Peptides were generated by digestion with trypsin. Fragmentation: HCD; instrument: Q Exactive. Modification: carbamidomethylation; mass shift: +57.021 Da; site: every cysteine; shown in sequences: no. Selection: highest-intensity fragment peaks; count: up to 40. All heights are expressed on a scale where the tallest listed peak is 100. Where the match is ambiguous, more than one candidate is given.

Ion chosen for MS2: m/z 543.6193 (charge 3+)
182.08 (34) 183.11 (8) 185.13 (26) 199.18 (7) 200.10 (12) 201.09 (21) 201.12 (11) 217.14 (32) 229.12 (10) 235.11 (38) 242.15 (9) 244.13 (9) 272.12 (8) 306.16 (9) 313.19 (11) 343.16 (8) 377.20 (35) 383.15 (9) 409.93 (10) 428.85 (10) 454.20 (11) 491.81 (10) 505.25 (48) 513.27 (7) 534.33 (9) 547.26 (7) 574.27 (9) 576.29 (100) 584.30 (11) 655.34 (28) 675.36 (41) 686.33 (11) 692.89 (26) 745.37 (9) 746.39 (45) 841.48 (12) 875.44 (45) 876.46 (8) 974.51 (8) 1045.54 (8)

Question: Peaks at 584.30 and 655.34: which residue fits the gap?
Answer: The gap comes to 71.04. The residue that fits is alanine (A), residue mass 71.04.

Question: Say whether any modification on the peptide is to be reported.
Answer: No, none.

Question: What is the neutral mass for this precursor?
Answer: (m/z − 1.00728) × 3 = 1627.836 Da.

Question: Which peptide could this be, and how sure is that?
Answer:
#1 ALQAEAAVEAVAQAMR - 99%

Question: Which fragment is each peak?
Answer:
576.29 y5
505.25 y4
875.44 y8
746.39 y7
675.36 y6
377.20 y3
655.34 b7
185.13 b2
201.09 int(AE)
200.10 int(QA)
313.19 b3
201.12 int(VE-CO)
584.30 b6
229.12 int(VE)
306.16 y2
242.15 int(LQ)
1045.54 y10
343.16 int(AEAA)
974.51 y9
272.12 int(AEA)
513.27 b5

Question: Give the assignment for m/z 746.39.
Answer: The signal at m/z 746.39 is annotated y7: the last 7 residues (AVAQAMR), charge 1+.

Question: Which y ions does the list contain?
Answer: y2, y3, y4, y5, y6, y7, y8, y9 and y10.

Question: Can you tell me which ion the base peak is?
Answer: m/z 576.29 is y5: the last 5 residues (AQAMR), charge 1+.